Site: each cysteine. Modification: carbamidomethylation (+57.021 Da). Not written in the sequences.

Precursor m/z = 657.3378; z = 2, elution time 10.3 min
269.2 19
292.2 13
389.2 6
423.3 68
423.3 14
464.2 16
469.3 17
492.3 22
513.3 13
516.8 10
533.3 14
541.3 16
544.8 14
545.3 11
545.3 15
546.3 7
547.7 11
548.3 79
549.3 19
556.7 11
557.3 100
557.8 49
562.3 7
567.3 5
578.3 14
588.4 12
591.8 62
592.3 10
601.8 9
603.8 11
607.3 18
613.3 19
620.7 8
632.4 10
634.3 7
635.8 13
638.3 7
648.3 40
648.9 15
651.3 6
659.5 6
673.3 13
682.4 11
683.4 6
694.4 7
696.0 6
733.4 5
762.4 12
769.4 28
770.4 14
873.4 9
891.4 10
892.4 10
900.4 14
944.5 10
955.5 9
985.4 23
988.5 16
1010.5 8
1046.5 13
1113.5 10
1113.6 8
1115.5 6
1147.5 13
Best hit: TVKSESTGTPGHL, probability 99%
PTMs: none | Molecular formula: C55H92N16O21 | Theoretical neutral mass: 1312.6623 Da | Error: -0.9 ppm | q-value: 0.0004 | Protein match: Oxidation resistance protein 1 (OXR1, Q8N573) | Location: 383-395 | Neutral mass: 1312.661 Da
Identified fragments:
- 269.2: y2
- 423.3: y4
- 682.4: y7
- 769.4: y8
- 985.4: y10
- 1113.5: y11
- 557.3: y11^2
- 545.3: b5
- 632.4: b6
- 733.4: b7
- 891.4: b9
- 988.5: b10
- 591.8: b12^2
- 548.3: y11-18^2
- 873.4: b9-18
- 762.4: a8
- 648.3: prec-18^2
- 683.4: y7 M+1
- 770.4: y8 M+1

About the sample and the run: organism=Homo sapiens. Sample details: material: neural retina; clinical group: healthy (no visual impairment). Protease: chymotrypsin. Spectra were acquired on timsTOF Pro 2. The fragment scans are low resolution (about ±0.5 m/z).